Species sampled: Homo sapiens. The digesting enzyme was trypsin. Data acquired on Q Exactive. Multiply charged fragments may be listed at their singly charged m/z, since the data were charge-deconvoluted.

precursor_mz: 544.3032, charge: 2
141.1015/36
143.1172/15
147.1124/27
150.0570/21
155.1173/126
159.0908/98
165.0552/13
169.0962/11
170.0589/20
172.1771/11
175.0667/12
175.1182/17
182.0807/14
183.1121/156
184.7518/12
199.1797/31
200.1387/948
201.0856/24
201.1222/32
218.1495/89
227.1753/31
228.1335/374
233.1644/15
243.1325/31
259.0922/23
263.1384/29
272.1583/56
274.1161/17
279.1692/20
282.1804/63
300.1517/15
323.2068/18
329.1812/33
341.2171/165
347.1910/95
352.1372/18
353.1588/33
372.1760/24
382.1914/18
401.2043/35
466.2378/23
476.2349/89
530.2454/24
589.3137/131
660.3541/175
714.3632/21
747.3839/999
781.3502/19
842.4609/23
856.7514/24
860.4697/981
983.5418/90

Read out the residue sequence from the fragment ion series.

The 2+ precursor ion, m/z 544.3032, has neutral mass 1086.592 Da.

y fragments, read from the C-terminus, starting with one water and one proton (19.018):
y1 147.1124: +128.0946 = K
y2 218.1495: +71.0371 = A
y3 347.1910: +129.0415 = E
y4 476.2349: +129.0439 = E
y5 589.3137: +113.0788 = L/I
y6 660.3541: +71.0404 = A
y7 747.3839: +87.0298 = S
y8 860.4697: +113.0858 = L/I
Final y -> MH+: 227.13 = a gap that may be A + R, or L/I + N, or Q + V (this step gives no order)

b ladder from the N-terminus, baseline proton = 1.007:
b2 228.1335: +227.1262 = a gap that may be A + R, or L/I + N, or Q + V (this step gives no order)
b3 341.2171: +113.0836 = L/I

What the steps support is <227.1262>LSALEEAK; they leave the rest open. L = Leu or Ile.

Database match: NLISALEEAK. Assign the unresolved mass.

NL weighs 227.127, for the gap of 227.1262.
Calculated mass 1086.592 Da; observed 1086.592 Da.

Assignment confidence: 99%
Explained peaks:
y7 747.3839
y8 860.4697
a2 200.1387
b2 228.1335
y6 660.3541
b3 341.2171
y5 589.3137
y3 347.1910
y2 218.1495
y4 476.2349
int ISA 272.1583
int SALE 401.2043
y3-H2O 329.1812
y2-NH3 201.1222
int LI-CO 199.1797
int LI 227.1753
int LE 243.1325
y1 147.1124
int EA 201.0856
int LEE 372.1760
y8-H2O 842.4609
int EE 259.0922
b3-H2O 323.2068